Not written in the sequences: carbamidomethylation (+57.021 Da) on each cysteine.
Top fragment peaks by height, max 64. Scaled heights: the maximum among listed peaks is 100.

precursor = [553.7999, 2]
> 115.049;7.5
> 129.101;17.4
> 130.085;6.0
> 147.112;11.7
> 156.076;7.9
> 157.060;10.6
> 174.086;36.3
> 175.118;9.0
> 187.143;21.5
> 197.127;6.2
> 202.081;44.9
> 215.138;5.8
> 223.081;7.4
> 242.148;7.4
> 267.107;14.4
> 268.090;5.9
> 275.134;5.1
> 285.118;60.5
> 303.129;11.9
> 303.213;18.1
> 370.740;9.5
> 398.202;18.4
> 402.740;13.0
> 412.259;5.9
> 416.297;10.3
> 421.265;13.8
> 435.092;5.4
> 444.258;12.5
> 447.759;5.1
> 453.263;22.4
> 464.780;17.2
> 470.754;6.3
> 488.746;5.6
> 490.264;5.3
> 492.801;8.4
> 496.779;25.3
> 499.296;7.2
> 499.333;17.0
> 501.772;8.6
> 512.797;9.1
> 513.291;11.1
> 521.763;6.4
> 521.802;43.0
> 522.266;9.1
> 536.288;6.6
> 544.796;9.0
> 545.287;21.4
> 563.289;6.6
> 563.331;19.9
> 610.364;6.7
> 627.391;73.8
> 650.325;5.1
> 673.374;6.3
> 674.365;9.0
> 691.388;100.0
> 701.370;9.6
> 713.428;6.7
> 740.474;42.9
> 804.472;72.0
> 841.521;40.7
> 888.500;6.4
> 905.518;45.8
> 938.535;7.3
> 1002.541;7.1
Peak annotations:
* 147.112 = y1
* 303.213 = y2
* 416.297 = y3
* 563.331 = y4
* 691.388 = y5
* 804.472 = y6
* 402.740 = y6++
* 905.518 = y7
* 453.263 = y7++
* 496.779 = y8++
* 202.081 = b2
* 303.129 = b3
* 129.101 = y1-H2O
* 130.085 = y1-NH3
* 499.333 = y4-CH4SO
* 627.391 = y5-CH4SO
* 674.365 = y5-NH3
* 740.474 = y6-CH4SO
* 370.740 = y6-CH4SO++
* 841.521 = y7-CH4SO
* 888.500 = y7-NH3
* 421.265 = y7-CH4SO++
* 444.258 = y7-H2O++
* 464.780 = y8-CH4SO++
* 285.118 = b3-H2O
* 398.202 = b4-H2O
* 174.086 = a2
* 275.134 = a3
* 521.802 = precursor-CH4SO++
* 544.796 = precursor-H2O++
* 545.287 = precursor-NH3++
* 187.143 = int TI-CO
* 197.127 = int TI-H2O
* 215.138 = int TI
* 242.148 = int IQ
Call: NSTIQM[Oxidation]IRK [near certain]
Molecular formula: C45H83N15O15S | Calculated mass: 1105.5914 Da | Precursor mass error: -5.5 ppm | Bond coverage: 8 of 8 | Species: Flavobacterium johnsoniae

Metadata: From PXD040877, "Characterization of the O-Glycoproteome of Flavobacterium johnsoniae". Sample origin: Flavobacterium johnsoniae UW101. Conditions of this sample: strain: UW101; material: soluble fraction; extract: SDS-PAGE gel bands, trypsin digest. Enzymatic digestion was performed using trypsin. Measured on Orbitrap Fusion Lumos.